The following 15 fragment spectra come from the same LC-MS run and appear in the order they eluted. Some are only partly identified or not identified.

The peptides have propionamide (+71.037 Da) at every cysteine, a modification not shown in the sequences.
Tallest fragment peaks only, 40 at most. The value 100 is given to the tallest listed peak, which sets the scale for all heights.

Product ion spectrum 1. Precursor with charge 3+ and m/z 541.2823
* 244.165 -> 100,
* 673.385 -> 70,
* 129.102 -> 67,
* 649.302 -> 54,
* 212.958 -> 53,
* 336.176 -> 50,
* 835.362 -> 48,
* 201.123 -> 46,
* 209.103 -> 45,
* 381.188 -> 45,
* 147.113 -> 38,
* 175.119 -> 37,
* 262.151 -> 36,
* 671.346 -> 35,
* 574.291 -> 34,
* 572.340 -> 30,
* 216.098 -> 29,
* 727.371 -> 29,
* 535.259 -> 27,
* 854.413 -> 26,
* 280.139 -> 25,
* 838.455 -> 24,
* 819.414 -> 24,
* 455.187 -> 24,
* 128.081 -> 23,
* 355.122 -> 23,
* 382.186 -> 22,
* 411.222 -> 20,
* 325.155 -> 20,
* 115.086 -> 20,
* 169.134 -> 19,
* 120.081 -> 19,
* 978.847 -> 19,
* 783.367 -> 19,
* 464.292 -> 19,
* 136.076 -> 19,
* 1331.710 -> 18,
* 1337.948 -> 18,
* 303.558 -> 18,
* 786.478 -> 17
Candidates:
  AHATPGNADITTNIPK at M+1	confident
Cleavages seen: 10 of 15
Neutral mass: 1620.825 Da (M+1 peak)
Identified fragments: 129.10: y1-H2O, 147.11: y1, 209.10: b2, 216.10: TN internal, 244.17: y2, 280.14: b3, 325.16: b7++, 381.19: b4, 455.19: PGNAD internal, 535.26: b6, 572.34: y5, 649.30: b7, 671.35: y13++, 673.39: y6, 786.48: y7, 835.36: b9

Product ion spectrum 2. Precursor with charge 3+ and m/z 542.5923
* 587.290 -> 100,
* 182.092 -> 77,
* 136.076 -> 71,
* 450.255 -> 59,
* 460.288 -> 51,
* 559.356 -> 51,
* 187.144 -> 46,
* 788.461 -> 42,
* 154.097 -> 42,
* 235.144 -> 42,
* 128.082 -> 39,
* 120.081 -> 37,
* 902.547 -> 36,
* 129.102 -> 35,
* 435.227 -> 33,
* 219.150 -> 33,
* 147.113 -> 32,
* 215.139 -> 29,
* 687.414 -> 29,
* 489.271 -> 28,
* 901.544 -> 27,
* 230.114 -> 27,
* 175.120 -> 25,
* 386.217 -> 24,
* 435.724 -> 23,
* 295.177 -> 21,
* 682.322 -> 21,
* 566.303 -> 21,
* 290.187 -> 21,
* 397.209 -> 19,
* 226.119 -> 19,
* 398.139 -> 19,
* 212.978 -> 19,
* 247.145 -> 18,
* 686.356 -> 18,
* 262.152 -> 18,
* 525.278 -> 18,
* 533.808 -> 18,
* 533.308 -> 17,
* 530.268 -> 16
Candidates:
  VYCGHEYTIN(deam)NLK	doubtful
  VYCGHEYTINN(deam)LK	doubtful
Same sequence; the site is what is uncertain.
Neutral mass: 1624.755 Da
Identified fragments, taking the likeliest candidate: 129.10: y1-H2O, 136.08: immonium Y, 147.11: y1, 235.14: a2, 489.27: y4, 682.32: y11++

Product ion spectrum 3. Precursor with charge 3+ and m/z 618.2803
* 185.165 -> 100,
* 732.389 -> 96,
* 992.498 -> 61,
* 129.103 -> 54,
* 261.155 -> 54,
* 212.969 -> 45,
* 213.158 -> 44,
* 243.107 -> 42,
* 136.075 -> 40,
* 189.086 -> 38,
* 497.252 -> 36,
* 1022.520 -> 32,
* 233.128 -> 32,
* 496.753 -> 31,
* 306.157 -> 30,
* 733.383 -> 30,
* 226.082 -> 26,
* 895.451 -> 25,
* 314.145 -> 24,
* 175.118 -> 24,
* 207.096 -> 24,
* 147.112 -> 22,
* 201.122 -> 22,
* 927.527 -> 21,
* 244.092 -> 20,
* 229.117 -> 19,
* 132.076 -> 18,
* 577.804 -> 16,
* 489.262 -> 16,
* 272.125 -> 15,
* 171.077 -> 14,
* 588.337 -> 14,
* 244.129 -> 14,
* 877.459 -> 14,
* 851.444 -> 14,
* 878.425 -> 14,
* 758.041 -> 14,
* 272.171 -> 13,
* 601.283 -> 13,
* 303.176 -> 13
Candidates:
  NQASSEEN(deam)PYGSVDLNK	tentative
  NQASSEENPYGSVDLNK at M+1	tentative
A deamidated peptide is hard to tell from a heavier isotope of the unmodified one.
Neutral mass: 1851.819 Da
Identified fragments, taking the likeliest candidate: 129.10: y1-H2O, 136.08: immonium Y, 147.11: y1, 201.12: DL-CO internal, 226.08: b2-NH3, 229.12: DL internal, 243.11: b2, 244.13: y2-NH3, 261.16: y2, 314.15: b3, 489.26: y4, 496.75: y9++, 497.25: y9++ iso1, 588.34: y5, 732.39: y7, 878.43: y8-NH3, 895.45: y8, 992.50: y9

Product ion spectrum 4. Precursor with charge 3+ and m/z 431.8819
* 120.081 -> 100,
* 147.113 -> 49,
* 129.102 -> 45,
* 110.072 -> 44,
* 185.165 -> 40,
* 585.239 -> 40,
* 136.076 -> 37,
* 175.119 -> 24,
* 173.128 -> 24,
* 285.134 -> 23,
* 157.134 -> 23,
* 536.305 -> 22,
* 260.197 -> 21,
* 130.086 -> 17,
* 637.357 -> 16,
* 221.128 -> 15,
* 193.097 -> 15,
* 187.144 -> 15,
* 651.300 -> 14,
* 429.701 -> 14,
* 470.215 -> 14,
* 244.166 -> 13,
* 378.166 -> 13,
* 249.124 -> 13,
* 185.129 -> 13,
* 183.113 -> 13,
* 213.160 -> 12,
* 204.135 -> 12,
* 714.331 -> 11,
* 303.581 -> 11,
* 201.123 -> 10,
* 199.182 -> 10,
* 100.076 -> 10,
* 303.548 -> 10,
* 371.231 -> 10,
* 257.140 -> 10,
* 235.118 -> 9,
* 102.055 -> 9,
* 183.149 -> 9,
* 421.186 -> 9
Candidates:
  HFANDATFEIK at M+1	confident
Cleavages seen: 7 of 10
Neutral mass: 1292.624 Da (M+1 peak)
Identified fragments: 102.06: immonium E, 110.07: immonium H, 120.08: immonium F, 129.10: y1-H2O, 130.09: y1-NH3, 147.11: y1, 221.13: TF-CO internal, 249.12: TF internal, 257.14: a2, 260.20: y2, 285.13: b2, 371.23: y3-H2O, 378.17: TFE internal, 470.22: b4, 536.31: y4, 585.24: b5, 637.36: y5

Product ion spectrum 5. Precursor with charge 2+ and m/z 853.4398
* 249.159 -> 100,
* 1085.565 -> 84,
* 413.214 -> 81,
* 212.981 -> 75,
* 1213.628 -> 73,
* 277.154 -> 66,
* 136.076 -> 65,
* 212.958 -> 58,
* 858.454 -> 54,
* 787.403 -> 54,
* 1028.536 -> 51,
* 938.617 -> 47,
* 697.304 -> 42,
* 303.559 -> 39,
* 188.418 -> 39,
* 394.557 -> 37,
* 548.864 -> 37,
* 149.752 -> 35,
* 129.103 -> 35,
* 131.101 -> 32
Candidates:
  YLNTGAGGLAGAFVHEK at M+1	fairly confident
Cleavages seen: 7 of 16
Neutral mass: 1704.865 Da (M+1 peak)
Identified fragments: 129.10: y1-H2O, 136.08: immonium Y, 249.16: a2, 277.15: b2, 413.21: y3, 787.40: y7, 858.45: y8, 1028.54: y10, 1085.57: y11, 1213.63: y13

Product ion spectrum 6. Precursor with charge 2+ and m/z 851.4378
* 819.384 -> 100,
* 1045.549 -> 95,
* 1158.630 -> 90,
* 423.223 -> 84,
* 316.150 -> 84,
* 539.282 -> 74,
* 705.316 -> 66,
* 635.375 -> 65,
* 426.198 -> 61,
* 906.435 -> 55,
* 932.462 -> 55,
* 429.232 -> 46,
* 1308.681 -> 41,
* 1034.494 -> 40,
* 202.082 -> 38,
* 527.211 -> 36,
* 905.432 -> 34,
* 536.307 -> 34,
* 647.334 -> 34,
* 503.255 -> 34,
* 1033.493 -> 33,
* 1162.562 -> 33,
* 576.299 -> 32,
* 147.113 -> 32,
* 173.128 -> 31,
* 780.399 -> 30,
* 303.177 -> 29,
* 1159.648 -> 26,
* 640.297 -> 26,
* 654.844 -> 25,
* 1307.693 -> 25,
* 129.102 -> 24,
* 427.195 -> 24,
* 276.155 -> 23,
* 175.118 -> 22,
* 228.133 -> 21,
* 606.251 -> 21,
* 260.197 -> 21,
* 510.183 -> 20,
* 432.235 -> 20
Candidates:
  NN(deam)SNIILLGDSQGDLK	leaning
  N(deam)NSNIILLGDSQGDLK	doubtful
Same sequence; the site is what is uncertain.
Neutral mass: 1700.861 Da
Identified fragments, taking the likeliest candidate: 129.10: y1-H2O, 147.11: y1, 202.08: a2, 260.20: y2, 527.21: b5-NH3, 640.30: b6-NH3, 647.33: y6, 819.38: y8, 932.46: y9, 1045.55: y10, 1158.63: y11

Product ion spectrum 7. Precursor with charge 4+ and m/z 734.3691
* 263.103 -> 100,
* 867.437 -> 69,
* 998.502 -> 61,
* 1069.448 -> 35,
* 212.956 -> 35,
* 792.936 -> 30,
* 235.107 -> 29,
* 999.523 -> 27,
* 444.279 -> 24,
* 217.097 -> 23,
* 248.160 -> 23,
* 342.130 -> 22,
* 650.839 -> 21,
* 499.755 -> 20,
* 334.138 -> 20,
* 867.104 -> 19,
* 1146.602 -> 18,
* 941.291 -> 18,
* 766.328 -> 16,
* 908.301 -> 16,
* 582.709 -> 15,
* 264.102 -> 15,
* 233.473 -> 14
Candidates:
  FDAPEDSSLEKEPLTKFPDDINPVTK at M+2	tentative
Neutral mass: 2933.447 Da (M+2 peak)
Identified fragments: 235.11: a2, 248.16: y2, 263.10: b2, 334.14: b3, 342.13: PED internal, 444.28: y4, 499.76: y9++, 792.94: y14++, 867.10: y23+++, 867.44: y23+++ iso1, 998.50: y9

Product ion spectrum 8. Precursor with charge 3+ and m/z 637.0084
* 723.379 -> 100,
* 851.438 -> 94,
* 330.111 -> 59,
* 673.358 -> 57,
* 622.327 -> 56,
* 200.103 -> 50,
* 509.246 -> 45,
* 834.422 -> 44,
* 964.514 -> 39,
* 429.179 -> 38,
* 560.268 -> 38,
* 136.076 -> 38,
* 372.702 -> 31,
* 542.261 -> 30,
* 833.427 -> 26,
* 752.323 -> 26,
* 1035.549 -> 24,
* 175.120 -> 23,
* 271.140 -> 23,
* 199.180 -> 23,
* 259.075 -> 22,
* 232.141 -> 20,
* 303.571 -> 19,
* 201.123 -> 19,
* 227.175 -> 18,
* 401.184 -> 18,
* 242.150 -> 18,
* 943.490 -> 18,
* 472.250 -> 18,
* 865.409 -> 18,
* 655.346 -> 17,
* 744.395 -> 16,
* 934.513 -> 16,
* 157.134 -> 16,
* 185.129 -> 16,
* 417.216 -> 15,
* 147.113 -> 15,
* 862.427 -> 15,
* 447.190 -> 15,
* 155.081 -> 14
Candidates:
  EM(ox)AVLIAQALQTINYGR at M+2	confident
Cleavages seen: 12 of 16
Neutral mass: 1908.003 Da (M+2 peak)
Identified fragments: 136.08: immonium Y, 157.13: IA-CO internal, 175.12: y1, 185.13: IA internal, 199.18: LI-CO internal, 200.10: AQ internal, 227.18: LI internal, 232.14: y2, 242.15: LQ internal, 259.08: b2-H2O, 271.14: AQA internal, 330.11: b3-H2O, 417.22: y7-H2O++, 429.18: b4-H2O, 447.19: b4, 509.25: y4, 542.26: b5-H2O, 560.27: b5, 622.33: y5, 655.35: b6-H2O, 673.36: b6, 723.38: y6, 744.40: b7, 833.43: y7-H2O, 834.42: y7-NH3, 851.44: y7, 943.49: b9, 964.51: y8, 1035.55: y9

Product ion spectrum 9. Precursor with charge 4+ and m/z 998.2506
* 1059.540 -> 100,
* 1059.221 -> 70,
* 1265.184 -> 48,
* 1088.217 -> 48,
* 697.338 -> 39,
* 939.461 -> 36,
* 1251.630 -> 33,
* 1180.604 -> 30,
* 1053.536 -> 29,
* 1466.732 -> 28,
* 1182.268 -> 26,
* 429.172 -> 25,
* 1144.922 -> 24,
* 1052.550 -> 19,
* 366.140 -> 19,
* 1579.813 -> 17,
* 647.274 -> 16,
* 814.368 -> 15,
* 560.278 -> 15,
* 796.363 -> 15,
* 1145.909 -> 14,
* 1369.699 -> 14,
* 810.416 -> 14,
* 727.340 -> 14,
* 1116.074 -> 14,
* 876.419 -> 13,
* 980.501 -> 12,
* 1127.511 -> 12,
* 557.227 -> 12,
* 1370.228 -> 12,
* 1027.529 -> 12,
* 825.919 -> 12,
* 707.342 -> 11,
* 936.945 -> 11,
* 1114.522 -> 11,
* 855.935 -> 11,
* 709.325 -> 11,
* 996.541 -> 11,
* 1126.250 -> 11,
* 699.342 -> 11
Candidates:
  ADGGQQGLSPPEDHAPQELAVQLALSQAQLEIHQGEAR at M+1	fairly confident
Cleavages seen: 15 of 37
Neutral mass: 3988.973 Da (M+1 peak)
Identified fragments: 429.17: b5, 557.23: b6, 560.28: y5, 647.27: PPEDHA internal, 697.34: y6, 699.34: a8, 709.33: b8-H2O, 727.34: b8, 796.36: b9-H2O, 810.42: y7, 814.37: b9, 825.92: y15++, 939.46: y8, 1052.55: y9, 1059.22: y29+++, 1088.22: y30+++, 1144.92: y32+++, 1180.60: y10, 1251.63: y11, 1265.18: y23++, 1466.73: y13, 1579.81: y14

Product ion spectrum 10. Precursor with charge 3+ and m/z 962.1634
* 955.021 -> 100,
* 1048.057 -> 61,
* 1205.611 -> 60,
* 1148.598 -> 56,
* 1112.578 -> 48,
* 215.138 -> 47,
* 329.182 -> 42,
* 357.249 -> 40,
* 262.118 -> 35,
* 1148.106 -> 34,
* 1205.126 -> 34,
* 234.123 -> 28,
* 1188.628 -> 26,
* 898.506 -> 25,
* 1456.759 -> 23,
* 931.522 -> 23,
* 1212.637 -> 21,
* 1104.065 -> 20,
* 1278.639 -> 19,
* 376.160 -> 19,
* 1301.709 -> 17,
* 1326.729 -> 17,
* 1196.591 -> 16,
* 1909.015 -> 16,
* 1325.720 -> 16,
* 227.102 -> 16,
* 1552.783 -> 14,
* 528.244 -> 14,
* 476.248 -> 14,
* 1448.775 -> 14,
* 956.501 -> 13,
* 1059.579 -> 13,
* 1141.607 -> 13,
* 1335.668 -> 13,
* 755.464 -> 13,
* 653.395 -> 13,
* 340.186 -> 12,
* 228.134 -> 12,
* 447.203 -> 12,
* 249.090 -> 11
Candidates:
  TLNFNAEGEPELLMLANW(diox)RPAQPLK	fairly confident
Mass error: +3.3 ppm
Cleavages seen: 13 of 24
Neutral mass: 2883.468 Da
Identified fragments: 215.14: b2, 227.10: EP internal, 228.13: LN internal, 234.12: NF-CO internal, 262.12: NF internal, 329.18: b3, 340.19: PEL internal, 357.25: y3, 376.16: NFN internal, 476.25: b4, 653.40: y6, 955.02: y16++, 956.50: precursor-NH3+++, 1048.06: y18++, 1104.07: y19-NH3++, 1112.58: y19++, 1141.61: y9, 1148.11: y20++, 1148.60: y20++ iso1, 1196.59: y21-NH3++, 1205.13: y21++, 1212.64: y10, 1278.64: y22++, 1325.72: y11, 1326.73: y11 iso1, 1335.67: y23++, 1456.76: y12, 1909.02: y16

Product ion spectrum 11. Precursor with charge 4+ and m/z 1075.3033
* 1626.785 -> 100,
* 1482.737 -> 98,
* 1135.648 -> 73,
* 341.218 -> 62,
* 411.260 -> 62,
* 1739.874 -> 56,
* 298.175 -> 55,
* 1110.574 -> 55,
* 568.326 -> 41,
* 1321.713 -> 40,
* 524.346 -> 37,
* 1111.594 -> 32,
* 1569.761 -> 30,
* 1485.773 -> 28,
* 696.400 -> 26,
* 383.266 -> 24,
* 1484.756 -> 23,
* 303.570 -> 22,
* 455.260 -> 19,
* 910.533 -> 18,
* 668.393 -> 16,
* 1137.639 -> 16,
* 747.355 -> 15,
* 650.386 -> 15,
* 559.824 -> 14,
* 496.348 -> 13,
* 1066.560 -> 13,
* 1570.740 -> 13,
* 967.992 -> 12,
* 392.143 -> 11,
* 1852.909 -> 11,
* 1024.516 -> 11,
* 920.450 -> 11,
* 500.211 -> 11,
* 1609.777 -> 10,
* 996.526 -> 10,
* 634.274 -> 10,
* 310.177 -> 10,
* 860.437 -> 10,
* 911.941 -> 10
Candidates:
  TTEIIHSTLNPTWDQTIIFDEIEIYGEPQTILQNPPK at M+3	fairly confident
Cleavages seen: 10 of 36
Neutral mass: 4297.184 Da (M+3 peak)
Identified fragments: 341.22: y3, 392.14: FDE internal, 455.26: y4, 500.21: PTWD internal, 568.33: y10++, 696.40: y6, 910.53: y8, 996.53: b9, 1024.52: b18-NH3++, 1110.57: b10, 1135.65: y10, 1321.71: y12, 1484.76: y13, 1609.78: b14

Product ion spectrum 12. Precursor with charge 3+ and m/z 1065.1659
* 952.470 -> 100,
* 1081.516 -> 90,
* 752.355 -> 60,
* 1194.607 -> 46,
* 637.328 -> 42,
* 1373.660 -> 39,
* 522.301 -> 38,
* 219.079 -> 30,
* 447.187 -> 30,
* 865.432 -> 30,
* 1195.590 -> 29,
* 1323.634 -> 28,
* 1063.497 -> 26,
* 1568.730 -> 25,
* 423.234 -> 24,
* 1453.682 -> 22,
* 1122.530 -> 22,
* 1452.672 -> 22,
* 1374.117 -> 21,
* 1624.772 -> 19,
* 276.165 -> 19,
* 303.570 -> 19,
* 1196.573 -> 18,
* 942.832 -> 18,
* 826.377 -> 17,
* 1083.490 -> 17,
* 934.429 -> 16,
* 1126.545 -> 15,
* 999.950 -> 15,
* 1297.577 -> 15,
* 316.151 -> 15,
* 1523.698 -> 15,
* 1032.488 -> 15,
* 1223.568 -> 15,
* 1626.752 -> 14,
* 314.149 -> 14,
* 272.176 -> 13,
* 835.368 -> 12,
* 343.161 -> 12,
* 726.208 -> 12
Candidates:
  MSLDPADLTHDTTGLTAEELESLDDVFTR at M+1	confident
Cleavages seen: 16 of 28
Neutral mass: 3192.476 Da (M+1 peak)
Identified fragments: 219.08: b2, 276.17: y2, 314.15: b3-H2O, 316.15: SLD internal, 423.23: y3, 447.19: b4, 522.30: y4, 637.33: y5, 752.36: y6, 826.38: b16-H2O++, 865.43: y7, 952.47: y8, 999.95: b19++, 1063.50: b10-H2O, 1081.52: b10, 1194.61: y10, 1223.57: y22-NH3++, 1297.58: b12, 1323.63: y11, 1373.66: y25++, 1452.67: y12, 1453.68: y12 iso1, 1523.70: y13, 1568.73: b15, 1624.77: y14

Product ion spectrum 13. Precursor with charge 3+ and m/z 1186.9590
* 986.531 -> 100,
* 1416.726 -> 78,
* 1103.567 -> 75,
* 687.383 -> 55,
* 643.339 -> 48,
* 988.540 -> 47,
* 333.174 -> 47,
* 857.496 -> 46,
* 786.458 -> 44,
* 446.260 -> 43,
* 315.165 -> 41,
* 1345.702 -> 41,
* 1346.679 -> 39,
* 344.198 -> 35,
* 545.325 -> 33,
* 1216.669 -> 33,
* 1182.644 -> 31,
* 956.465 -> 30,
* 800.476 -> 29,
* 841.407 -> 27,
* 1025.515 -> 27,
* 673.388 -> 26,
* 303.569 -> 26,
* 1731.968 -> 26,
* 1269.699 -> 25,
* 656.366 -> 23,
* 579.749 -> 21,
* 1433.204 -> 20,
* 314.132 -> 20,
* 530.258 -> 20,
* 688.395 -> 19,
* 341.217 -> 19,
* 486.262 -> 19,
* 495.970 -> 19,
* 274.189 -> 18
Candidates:
  VMLPVFLGEPVSPEM(ox)LATTLAELDMALQVLEGK at M+1	fairly confident
Cleavages seen: 17 of 32
Neutral mass: 3557.855 Da (M+1 peak)
Identified fragments: 314.13: SPE internal, 315.17: y3-H2O, 333.17: y3, 341.22: LQV internal, 344.20: b3, 446.26: y4, 486.26: y9-NH3++, 545.33: y5, 643.34: PVFLGE internal, 656.37: y6-NH3, 673.39: y6, 687.38: b6, 786.46: y7, 800.48: b7, 857.50: b8, 986.53: b9, 988.54: y9, 1103.57: y10, 1182.64: b11, 1216.67: y11, 1269.70: b12, 1345.70: y12, 1416.73: y13

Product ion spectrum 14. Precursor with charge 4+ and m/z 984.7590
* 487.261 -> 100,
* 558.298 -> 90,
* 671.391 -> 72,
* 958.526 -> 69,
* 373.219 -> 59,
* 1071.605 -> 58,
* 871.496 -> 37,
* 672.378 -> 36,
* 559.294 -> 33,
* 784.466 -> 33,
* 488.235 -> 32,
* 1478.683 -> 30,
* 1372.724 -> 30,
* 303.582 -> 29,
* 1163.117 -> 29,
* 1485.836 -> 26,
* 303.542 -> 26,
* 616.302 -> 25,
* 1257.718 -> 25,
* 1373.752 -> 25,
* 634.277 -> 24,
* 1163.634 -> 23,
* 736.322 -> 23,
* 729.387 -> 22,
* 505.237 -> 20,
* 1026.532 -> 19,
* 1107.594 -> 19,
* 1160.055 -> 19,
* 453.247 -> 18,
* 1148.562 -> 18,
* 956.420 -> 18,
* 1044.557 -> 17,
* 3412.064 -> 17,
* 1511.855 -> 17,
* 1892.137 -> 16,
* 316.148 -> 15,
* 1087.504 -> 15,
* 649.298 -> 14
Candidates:
  TVDQYFYGIYNNIQPAGVQYILDSVISSLLANPTR at M+3	leaning
  TVDQYFYGIYN(deam)NIQPAGVQYILDSVISSLLANPTR at M+2	doubtful
  TVDQYFYGIYNN(deam)IQPAGVQYILDSVISSLLANPTR at M+2	doubtful
A deamidated peptide is hard to tell from a heavier isotope of the unmodified one.
Neutral mass: 3935.007 Da (M+3 peak)
Identified fragments, taking the likeliest candidate: 316.15: b3, 373.22: y3, 453.25: NIQP internal, 487.26: y4, 505.24: IYNN internal, 558.30: y5, 616.30: PAGVQY internal, 671.39: y6, 736.32: b6-H2O, 784.47: y7, 871.50: y8, 956.42: b8-H2O, 958.53: y9, 1071.61: y10, 1087.50: b9, 1107.59: y21++, 1163.12: y22-NH3++, 1257.72: y12, 1372.72: y13, 1485.84: y14

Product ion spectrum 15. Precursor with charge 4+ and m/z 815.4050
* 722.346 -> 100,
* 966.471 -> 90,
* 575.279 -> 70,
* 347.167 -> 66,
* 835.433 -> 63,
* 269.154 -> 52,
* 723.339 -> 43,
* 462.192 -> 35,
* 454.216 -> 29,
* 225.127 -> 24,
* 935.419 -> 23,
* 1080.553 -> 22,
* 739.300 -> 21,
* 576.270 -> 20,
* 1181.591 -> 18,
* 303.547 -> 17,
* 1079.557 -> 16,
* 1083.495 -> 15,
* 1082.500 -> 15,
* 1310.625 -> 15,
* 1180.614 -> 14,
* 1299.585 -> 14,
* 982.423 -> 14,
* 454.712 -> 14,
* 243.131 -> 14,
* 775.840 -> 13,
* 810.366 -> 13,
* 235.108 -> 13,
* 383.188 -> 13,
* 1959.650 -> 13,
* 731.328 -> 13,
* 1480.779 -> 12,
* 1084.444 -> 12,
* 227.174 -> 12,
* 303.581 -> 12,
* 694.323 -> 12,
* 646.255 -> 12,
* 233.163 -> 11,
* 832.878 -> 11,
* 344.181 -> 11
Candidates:
  GSDVEHNPVFFSYAILGLETIMLFIDGDR at M+3	fairly confident
Cleavages seen: 12 of 28
Neutral mass: 3257.591 Da (M+3 peak)
Identified fragments: 227.17: IL internal, 235.11: FS internal, 344.18: LET internal, 347.17: y3, 462.19: y4, 575.28: y5, 722.35: y6, 731.33: b13-H2O++, 739.30: b7, 775.84: b14++, 835.43: y7, 935.42: b9, 966.47: y8, 1079.56: y9, 1080.55: y9 iso1, 1082.50: b10, 1083.50: b10 iso1, 1180.61: y10

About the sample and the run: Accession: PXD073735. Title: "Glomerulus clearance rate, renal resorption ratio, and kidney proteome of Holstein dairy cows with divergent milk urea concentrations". The sample under study is from Bos taurus. Sample details: strain: German Holstein; material: kidney cortex and medulla; medium: total mixed ration, 15% crude protein. Proteolytic enzyme: trypsin. For these measurements the instrument was Q Exactive HF.